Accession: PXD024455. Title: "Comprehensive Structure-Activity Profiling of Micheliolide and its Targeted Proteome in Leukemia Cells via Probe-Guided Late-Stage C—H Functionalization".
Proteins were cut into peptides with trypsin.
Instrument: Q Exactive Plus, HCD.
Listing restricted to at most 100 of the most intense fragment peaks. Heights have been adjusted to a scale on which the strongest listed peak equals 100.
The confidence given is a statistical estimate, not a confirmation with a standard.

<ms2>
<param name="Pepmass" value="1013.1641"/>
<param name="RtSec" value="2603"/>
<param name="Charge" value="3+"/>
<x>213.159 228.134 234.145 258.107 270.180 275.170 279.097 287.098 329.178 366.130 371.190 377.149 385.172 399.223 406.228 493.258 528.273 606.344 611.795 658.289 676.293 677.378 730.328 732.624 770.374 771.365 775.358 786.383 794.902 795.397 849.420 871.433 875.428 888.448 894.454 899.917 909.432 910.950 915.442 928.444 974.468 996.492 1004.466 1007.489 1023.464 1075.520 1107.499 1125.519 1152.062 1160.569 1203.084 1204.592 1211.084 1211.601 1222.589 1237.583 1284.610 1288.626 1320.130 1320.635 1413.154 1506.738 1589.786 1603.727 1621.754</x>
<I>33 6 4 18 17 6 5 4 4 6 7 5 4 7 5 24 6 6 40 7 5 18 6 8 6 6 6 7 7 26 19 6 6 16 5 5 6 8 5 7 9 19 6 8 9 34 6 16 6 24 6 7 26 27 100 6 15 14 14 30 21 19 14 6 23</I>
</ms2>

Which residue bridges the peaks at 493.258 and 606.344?
The residue mass of leucine or isoleucine (L/I) is 113.084, which matches the gap of 113.086.

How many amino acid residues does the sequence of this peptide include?
A total of 30 residues.

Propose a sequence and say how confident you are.
VLGEAM(ox)TGISQNAKN(deam)GNLPEFGDAISTASK (prob. 95%)

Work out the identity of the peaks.
- b_2, 213.159
- NL internal, 228.134
- y_2, 234.145
- GEA internal, 258.107
- b_3, 270.180
- N(deam)GN internal, 287.098
- ISQ internal, 329.178
- LGEA internal, 371.190
- AM(ox)TG internal, 377.149
- b_4, 399.223
- y_4, 406.228
- y_5, 493.258
- y_6, 606.344
- y_12²⁺, 611.795
- y_7, 677.378
- b_8, 775.358
- b_16-NH3²⁺, 786.383
- y_9, 849.420
- y_17²⁺, 875.428
- b_9, 888.448
- y_18²⁺, 910.950
- y_10, 996.492
- prec-NH3³⁺, 1007.489
- y_21²⁺, 1075.520
- y_23-NH3²⁺, 1152.062
- y_23²⁺, 1160.569
- y_12-H2O, 1204.592
- y_24²⁺, 1211.084
- y_12, 1222.589
- y_25²⁺, 1284.610
- b_13, 1288.626
- y_26²⁺, 1320.130
- y_26²⁺ M+1, 1320.635
- y_28²⁺, 1413.154
- y_15, 1506.738
- y_16, 1621.754

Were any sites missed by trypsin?
Cleavage was missed after K14, for a total of 1.

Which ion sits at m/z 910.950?
m/z 910.950, ion y_18²⁺, the last 18 residues (AKNGNLPEFGDAISTASK), charge 2+.